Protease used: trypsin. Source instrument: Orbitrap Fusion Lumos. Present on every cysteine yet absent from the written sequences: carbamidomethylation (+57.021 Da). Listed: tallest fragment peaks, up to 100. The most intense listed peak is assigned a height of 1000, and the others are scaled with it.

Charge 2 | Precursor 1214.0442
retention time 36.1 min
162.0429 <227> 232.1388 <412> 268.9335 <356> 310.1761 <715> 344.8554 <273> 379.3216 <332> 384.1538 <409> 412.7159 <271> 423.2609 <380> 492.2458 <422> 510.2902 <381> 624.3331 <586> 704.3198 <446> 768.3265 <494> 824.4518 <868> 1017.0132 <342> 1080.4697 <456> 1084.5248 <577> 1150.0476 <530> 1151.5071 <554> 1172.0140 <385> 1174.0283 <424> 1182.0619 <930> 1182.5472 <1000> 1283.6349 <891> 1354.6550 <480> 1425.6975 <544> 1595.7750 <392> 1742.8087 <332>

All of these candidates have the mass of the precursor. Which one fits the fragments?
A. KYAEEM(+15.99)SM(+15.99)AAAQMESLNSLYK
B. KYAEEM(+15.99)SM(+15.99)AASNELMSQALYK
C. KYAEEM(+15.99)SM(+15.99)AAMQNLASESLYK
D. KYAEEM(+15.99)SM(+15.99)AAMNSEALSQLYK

Answer: A
The b and y ions that match come to 11 for A, 7 for B, 8 for C and 7 for D.

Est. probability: 0.99
Peak labels:
310.1761 y2+
423.2609 y3+
510.2902 y4+
624.3331 y5+
824.4518 y7+
1084.5248 y9+
1283.6349 y11+
1354.6550 y12+
1425.6975 y13+
492.2458 b4+
768.3265 b6+
1595.7750 y15-CH4SO+
1742.8087 y16-CH4SO+
704.3198 b6-CH4SO+
1080.4697 b10-CH4SO+
1151.5071 b11-CH4SO+